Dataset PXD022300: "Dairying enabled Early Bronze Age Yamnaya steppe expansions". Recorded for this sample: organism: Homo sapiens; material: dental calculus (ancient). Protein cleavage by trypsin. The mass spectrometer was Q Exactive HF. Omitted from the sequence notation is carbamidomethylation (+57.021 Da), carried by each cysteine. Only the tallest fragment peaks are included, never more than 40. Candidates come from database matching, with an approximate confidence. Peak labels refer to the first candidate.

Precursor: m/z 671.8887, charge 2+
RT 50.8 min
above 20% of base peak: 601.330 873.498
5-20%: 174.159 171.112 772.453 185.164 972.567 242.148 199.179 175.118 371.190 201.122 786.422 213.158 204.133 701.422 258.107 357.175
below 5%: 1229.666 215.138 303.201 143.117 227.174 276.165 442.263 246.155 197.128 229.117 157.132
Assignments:
m/z 204.133: y2 +GK
m/z 303.201: y3 +V
m/z 701.422: y7
m/z 772.453: y8 +A
m/z 873.498: y9 +T
m/z 972.567: y10 +V
m/z 1229.666: y13 +GAE
m/z 171.112: b2 +IG
m/z 242.148: b3 +A
m/z 371.190: b4 +E
m/z 143.117: a2
m/z 258.107: GAE internal
m/z 357.175: GAEV internal
Candidate sequences:
* IGAEVTAGDILVGK (90%)
Modifications: none; Formula: C59H103N15O20; Intensity explained: 40%; Observed mass: 1341.763 Da